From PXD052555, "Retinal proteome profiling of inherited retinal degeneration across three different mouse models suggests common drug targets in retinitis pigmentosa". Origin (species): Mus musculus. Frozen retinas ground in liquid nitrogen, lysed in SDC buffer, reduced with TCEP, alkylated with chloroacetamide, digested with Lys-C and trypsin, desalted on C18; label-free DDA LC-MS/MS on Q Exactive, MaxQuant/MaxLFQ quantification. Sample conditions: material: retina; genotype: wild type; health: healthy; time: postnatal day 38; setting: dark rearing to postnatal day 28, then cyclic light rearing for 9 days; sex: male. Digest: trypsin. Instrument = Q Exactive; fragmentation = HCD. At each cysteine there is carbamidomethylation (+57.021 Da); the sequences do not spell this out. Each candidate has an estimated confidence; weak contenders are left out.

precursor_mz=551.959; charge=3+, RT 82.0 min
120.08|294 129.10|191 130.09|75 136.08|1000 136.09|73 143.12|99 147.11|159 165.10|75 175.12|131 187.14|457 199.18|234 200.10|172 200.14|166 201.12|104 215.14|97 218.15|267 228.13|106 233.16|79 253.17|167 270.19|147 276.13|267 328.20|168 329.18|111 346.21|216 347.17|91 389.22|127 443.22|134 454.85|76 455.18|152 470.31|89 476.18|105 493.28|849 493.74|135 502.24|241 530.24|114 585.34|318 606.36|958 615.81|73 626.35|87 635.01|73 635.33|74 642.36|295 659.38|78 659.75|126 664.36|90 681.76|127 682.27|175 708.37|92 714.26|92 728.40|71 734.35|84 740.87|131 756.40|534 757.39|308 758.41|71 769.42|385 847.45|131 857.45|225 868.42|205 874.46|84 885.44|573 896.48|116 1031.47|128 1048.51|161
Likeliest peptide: LRLSDGNEYLFQAK, firm
Calculated mass: 1652.8522 Da; Matched intensity: 67%; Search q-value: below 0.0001; Taxon: Mus musculus; Residues whose order the peaks leave open: L1-R2, L3-S4
Fragment ions:
- 147.11: y1 +K
- 218.15: y2 +A
- 346.21: y3 +Q
- 493.28: y4 +F
- 606.36: y5 +L
- 769.42: y6 +Y
- 270.19: b2 +LR
- 470.31: b4 +LS
- 585.34: b5 +D
- 642.36: b6 +G
- 756.40: b7 +N
- 885.44: b8 +E
- 443.22: b8^2
- 1048.51: b9 +Y
- 129.10: y1-H2O
- 130.09: y1-NH3
- 200.14: y2-H2O
- 201.12: y2-NH3
- 328.20: y3-H2O
- 329.18: y3-NH3
- 253.17: b2-NH3
- 868.42: b8-NH3
- 1031.47: b9-NH3
- 728.40: a7
- 857.45: a8
- 200.10: int QA
- 276.13: int FQ
- 347.17: int FQA
- 389.22: int LFQ
- 120.08: Imm-F
- 136.08: Imm-Y